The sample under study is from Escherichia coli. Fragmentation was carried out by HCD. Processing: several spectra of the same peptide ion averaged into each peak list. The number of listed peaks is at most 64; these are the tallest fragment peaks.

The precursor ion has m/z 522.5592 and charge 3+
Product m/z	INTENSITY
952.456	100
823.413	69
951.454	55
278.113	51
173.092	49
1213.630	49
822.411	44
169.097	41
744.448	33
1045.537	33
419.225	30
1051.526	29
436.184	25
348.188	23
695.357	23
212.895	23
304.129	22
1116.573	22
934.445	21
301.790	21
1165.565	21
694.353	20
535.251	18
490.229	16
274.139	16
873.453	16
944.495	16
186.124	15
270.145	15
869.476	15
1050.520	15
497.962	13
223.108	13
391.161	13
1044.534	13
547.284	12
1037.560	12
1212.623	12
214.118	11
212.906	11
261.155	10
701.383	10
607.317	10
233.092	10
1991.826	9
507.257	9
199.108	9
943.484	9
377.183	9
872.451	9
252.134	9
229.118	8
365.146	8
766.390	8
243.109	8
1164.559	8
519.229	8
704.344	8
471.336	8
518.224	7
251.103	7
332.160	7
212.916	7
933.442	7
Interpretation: AS[+79.9663]YNVEGAFQASNK
How sure: 0.65
Lower-ranked matches: ASY[+79.9663]NVEGAFQASNK 0.35
Localization is not certain.
From protein: Uncharacterized lipoprotein YajG (yajG, P0ADA5)
Species: Escherichia coli
Peak assignments, assuming the first: 261.155 -> y2; 348.188 -> y3; 419.225 -> y4; 547.284 -> y5; 694.353 -> y6; 822.411 -> y8; 951.454 -> y9; 1050.520 -> y10; 1164.559 -> y11; 933.442 -> y9-18; 304.129 -> b3-98; 377.183 -> internal YNV